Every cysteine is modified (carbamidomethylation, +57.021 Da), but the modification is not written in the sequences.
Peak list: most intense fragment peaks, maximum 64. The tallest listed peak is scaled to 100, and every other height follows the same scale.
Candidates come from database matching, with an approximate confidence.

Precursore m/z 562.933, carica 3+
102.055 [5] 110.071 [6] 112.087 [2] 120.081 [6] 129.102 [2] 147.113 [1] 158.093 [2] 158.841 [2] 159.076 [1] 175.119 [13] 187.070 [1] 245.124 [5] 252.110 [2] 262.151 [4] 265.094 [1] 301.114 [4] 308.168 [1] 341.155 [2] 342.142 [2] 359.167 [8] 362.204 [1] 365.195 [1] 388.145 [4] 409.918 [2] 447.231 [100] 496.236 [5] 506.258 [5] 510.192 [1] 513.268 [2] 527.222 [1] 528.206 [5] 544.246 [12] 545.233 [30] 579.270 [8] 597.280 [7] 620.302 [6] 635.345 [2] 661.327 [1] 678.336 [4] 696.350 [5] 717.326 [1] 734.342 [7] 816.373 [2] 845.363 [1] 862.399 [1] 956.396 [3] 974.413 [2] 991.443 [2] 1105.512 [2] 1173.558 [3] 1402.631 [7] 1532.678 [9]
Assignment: HNLMTVEQNNGSSQK, 0.99
Explained intensity: 27%
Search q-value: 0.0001
Source protein: Serine/threonine-protein kinase PRP4 homolog (PRP4K, Q13523)
Location: 611-625
Taxon: Homo sapiens
Peak identities:
- imm. E, 102.055
- imm. H, 110.071
- y1-H2O, 129.102
- y1, 147.113
- b2, 252.110
- y7-NH3^2+, 359.167
- y3, 362.204
- b3, 365.195
- b4, 496.236
- y5, 506.258
- b5-H2O, 579.270
- b5, 597.280
- y6, 620.302
- b6-H2O, 678.336
- b6, 696.350
- y7-NH3, 717.326
- y7, 734.342
- y8, 862.399
- y9-NH3, 974.413
- y9, 991.443
- y11-H2O, 1173.558

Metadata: The sample analysed here came from Homo sapiens. Conditions of this sample: strain: HCT116; material: cells; treatment: DSP crosslinking; extract: immunoprecipitation, on-bead tryptic digest. Digest: trypsin. The measurements were made on Q Exactive Plus. Fragment m/z values are singly charged equivalents where a charge could be assigned, and as recorded otherwise.